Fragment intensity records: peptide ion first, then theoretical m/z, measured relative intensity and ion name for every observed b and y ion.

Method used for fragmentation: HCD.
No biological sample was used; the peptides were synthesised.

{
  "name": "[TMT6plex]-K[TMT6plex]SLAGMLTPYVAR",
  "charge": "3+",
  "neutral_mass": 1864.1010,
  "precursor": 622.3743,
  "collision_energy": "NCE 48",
  "data": [[175.119, 100, "y1"], [246.156, 9, "y2"], [294.218, 15, "b1 2+"], [337.734, 27, "b2 2+"], [345.224, 9, "y3"], [394.276, 33, "b3 2+"], [429.794, 24, "b4 2+"], [458.305, 69, "b5 2+"], [508.288, 8, "y4"], [523.825, 49, "b6 2+"], [580.367, 14, "b7 2+"], [587.428, 17, "b1"], [605.341, 24, "y5"], [630.891, 8, "b8 2+"], [674.460, 8, "b2"], [706.388, 4, "y6"], [787.544, 3, "b3"], [819.472, 4, "y7"], [915.603, 10, "b5"], [950.513, 3, "y8"], [1007.534, 4, "y9"], [1046.643, 3, "b6"], [1078.571, 5, "y10"], [1278.688, 4, "y12"]]
}

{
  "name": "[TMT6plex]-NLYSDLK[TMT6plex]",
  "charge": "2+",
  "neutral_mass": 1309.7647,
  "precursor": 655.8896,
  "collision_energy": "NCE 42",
  "data": [[344.213, 100, "b1"], [376.276, 39, "y1"], [457.297, 46, "b2"], [489.360, 59, "y2"], [604.387, 8, "y3"], [620.361, 18, "b3"], [691.419, 15, "y4"], [707.393, 6, "b4"], [822.419, 32, "b5"], [854.482, 10, "y5"], [935.504, 3, "b6"], [967.566, 4, "y6"]]
}

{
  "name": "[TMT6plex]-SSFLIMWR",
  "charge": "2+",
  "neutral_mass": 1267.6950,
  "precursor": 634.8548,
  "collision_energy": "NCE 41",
  "data": [[175.119, 58, "y1"], [317.202, 13, "b1"], [361.198, 15, "y2"], [404.234, 17, "b2"], [492.239, 11, "y3"], [551.303, 60, "b3"], [605.323, 7, "y4"], [664.387, 100, "b4"], [718.407, 7, "y5"], [777.471, 46, "b5"], [865.475, 6, "y6"], [908.511, 12, "b6"], [952.507, 11, "y7"]]
}

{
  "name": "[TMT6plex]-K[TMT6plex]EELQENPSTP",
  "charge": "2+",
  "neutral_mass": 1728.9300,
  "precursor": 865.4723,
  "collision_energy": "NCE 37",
  "data": [[116.071, 9, "y1"], [217.118, 11, "y2"], [304.150, 1, "y3"], [401.203, 5, "y4"], [543.832, 29, "b5 2+"], [587.428, 7, "b1"], [608.353, 50, "b6 2+"], [665.374, 100, "b7 2+"], [713.901, 10, "b8 2+"], [716.471, 4, "b2"], [757.417, 9, "b9 2+"], [807.941, 1, "b10 2+"], [845.513, 9, "b3"], [958.597, 7, "b4"], [1086.656, 9, "b5"], [1215.698, 8, "b6"], [1329.741, 14, "b7"]]
}

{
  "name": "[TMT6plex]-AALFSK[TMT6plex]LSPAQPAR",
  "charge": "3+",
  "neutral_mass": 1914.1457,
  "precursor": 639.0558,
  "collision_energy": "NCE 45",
  "data": [[175.119, 92, "y1"], [246.156, 3, "y2"], [301.207, 74, "b1"], [343.209, 41, "y3"], [372.244, 100, "b2"], [471.267, 7, "y4"], [485.328, 81, "b3"], [538.847, 64, "b6 2+"], [542.305, 8, "y5"], [595.389, 29, "b7 2+"], [598.869, 4, "y9 2+"], [632.397, 37, "b4"], [638.905, 42, "b8 2+"], [639.357, 57, "y6"], [642.385, 8, "y10 2+"], [687.431, 4, "b9 2+"], [715.919, 6, "y11 2+"], [719.429, 23, "b5"], [722.950, 10, "b10 2+"], [726.389, 42, "y7"], [772.462, 4, "y12 2+"], [786.979, 5, "b11 2+"], [807.980, 4, "y13 2+"], [839.473, 30, "y8"], [1076.687, 4, "b6"], [1189.771, 2, "b7"], [1196.731, 3, "y9"], [1283.763, 9, "y10"], [1430.832, 6, "y11"]]
}

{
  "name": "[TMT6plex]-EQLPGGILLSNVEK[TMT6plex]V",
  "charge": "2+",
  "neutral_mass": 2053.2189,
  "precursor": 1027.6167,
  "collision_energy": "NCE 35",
  "data": [[359.213, 33, "b1"], [475.344, 25, "y2"], [487.271, 100, "b2"], [600.355, 70, "b3"], [604.387, 17, "y3"], [697.408, 3, "b4"], [703.455, 7, "y4"], [727.943, 3, "y12 2+"], [754.430, 4, "b5"], [811.451, 9, "b6"], [817.498, 9, "y5"], [904.530, 17, "y6"], [924.535, 12, "b7"], [969.077, 8, "b14 2+"], [1017.614, 10, "y7"], [1037.619, 9, "b8"], [1130.698, 8, "y8"], [1150.703, 5, "b9"], [1237.735, 2, "b10"], [1243.782, 1, "y9"], [1300.804, 3, "y10"], [1351.778, 3, "b11"], [1357.825, 4, "y11"], [1450.847, 2, "b12"], [1454.878, 32, "y12"], [1567.962, 3, "y13"], [1579.889, 2, "b13"]]
}